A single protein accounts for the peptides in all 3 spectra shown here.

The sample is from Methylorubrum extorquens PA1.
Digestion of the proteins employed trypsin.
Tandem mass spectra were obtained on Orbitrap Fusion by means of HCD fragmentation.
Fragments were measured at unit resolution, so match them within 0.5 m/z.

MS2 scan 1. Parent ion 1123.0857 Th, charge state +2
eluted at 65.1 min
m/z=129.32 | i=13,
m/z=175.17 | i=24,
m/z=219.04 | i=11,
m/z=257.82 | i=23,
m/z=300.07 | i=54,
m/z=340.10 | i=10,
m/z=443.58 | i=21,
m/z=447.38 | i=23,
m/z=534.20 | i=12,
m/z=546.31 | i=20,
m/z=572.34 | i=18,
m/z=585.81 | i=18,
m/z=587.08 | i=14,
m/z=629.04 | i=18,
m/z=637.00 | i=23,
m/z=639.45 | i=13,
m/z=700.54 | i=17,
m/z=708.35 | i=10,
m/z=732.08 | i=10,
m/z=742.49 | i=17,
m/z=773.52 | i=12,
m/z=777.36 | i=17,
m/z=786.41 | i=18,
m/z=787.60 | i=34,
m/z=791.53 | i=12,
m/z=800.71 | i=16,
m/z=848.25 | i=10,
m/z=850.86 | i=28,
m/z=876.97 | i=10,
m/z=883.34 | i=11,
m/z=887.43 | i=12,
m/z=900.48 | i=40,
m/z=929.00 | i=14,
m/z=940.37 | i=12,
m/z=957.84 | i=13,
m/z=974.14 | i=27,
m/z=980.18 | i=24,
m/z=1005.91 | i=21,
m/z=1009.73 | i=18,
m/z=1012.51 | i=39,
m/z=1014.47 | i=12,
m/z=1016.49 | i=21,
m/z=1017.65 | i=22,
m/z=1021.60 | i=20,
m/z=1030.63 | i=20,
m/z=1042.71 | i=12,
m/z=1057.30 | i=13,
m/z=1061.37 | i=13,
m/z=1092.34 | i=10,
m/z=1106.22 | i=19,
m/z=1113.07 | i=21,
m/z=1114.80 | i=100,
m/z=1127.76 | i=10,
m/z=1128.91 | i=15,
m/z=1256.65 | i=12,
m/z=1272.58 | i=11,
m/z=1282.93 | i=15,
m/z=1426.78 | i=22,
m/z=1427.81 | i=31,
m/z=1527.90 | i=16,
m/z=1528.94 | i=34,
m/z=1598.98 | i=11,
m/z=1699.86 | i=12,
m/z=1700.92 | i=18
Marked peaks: {"175.17": "y1", "572.34": "y4", "786.41": "y6", "1012.51": "y8", "1127.76": "y9", "1426.78": "y12", "1527.90": "y13", "1598.98": "y14", "1699.86": "y15", "300.07": "b3", "447.38": "b4", "546.31": "b5", "700.54": "b7-H2O", "791.53": "a8"}
What it could be:
1. ADIFVTATGNKDIITIEHMR (prob. 99%)

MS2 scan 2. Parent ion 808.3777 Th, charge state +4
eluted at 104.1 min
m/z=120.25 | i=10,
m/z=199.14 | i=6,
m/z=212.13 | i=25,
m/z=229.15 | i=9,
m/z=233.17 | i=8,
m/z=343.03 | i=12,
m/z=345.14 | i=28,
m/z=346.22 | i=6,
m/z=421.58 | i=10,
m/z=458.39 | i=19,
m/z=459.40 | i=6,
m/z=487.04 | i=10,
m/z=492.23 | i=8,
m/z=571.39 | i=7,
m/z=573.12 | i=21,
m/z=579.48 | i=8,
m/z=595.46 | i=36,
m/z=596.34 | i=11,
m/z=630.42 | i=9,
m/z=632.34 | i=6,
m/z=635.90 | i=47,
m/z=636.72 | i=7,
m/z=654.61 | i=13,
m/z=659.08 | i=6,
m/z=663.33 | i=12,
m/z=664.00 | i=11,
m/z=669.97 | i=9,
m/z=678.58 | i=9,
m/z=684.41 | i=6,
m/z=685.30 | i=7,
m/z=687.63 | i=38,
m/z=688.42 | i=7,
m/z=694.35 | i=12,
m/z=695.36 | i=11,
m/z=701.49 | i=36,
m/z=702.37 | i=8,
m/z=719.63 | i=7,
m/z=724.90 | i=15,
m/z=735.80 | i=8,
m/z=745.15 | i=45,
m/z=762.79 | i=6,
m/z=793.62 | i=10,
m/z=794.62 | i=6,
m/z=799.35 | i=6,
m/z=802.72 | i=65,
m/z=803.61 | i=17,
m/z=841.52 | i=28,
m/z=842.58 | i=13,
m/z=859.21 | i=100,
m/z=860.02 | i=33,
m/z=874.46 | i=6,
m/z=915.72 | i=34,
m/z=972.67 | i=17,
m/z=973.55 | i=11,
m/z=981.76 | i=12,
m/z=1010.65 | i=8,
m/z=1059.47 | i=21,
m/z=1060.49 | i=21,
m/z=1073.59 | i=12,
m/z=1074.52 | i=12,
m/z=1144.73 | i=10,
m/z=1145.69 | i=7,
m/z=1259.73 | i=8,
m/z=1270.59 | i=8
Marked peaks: {"345.14": "y3", "458.39": "y4", "595.46": "y5", "694.35": "y6", "841.52": "y7", "421.58": "y7^2", "972.67": "y8", "487.04": "y8^2", "1073.59": "y9", "1144.73": "y10", "1259.73": "y11", "630.42": "y11^2", "659.08": "y12^2", "687.63": "y13^2", "745.15": "y14^2", "802.72": "y15^2", "859.21": "y16^2", "915.72": "y17^2", "654.61": "y18^3", "724.90": "y20^3", "1059.47": "b9", "1270.59": "b11", "635.90": "b11^2", "701.49": "b12^2", "793.62": "y15-H2O^2", "233.17": "a2", "573.12": "y10^2 or y16^3", "120.25": "Imm-F", "459.40": "y4 isotope", "596.34": "y5 isotope", "842.58": "y7 isotope", "973.55": "y8 isotope", "1145.69": "y10 isotope"}
What it could be:
1. LFDWHDGGMPNMILDDGGDATMFVHLGLR (prob. 98%)

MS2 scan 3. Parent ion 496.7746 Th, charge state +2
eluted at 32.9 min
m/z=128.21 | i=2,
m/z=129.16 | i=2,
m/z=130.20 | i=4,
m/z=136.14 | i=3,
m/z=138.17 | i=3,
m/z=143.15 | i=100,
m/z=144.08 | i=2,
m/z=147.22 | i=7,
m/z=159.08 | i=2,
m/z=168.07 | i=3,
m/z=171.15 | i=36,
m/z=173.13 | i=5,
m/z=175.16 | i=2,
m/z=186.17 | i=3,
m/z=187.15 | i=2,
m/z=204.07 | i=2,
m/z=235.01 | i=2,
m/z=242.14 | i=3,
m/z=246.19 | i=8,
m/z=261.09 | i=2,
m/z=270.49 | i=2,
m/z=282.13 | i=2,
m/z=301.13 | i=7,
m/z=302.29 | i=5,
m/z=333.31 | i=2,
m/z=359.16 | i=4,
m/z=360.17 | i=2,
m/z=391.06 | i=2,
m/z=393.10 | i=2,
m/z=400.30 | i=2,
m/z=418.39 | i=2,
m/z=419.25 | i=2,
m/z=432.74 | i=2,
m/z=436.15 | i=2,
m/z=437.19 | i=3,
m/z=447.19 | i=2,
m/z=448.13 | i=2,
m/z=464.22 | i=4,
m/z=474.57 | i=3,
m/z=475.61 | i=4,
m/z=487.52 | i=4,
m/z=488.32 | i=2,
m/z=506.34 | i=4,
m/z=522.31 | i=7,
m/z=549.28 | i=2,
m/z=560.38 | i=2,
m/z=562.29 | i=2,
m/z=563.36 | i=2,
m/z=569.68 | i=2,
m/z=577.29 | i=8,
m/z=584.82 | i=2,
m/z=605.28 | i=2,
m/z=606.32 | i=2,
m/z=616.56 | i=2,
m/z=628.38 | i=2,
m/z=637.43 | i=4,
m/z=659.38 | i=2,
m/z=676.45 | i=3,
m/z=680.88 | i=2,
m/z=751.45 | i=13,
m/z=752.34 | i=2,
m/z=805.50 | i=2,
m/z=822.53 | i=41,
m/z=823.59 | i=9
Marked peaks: {"147.22": "y1", "246.19": "y2", "522.31": "y4", "637.43": "y5", "751.45": "y6", "822.53": "y7", "171.15": "b2", "242.14": "b3", "129.16": "y1-H2O", "130.20": "y1-NH3", "143.15": "a2", "136.14": "Imm-Y", "752.34": "y6 isotope", "823.59": "y7 isotope"}
What it could be:
1. AVANDYIVK (prob. 99%)

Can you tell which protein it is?
Adenosylhomocysteinase (ahcY, A9VYP7).

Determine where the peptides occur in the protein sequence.
AVANDYIVK (2-10), LFDWHDGGMPNMILDDGGDATMFVHLGLR (117-145), ADIFVTATGNKDIITIEHMR (307-326).

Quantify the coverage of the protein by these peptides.
12% (58 of 468 residues).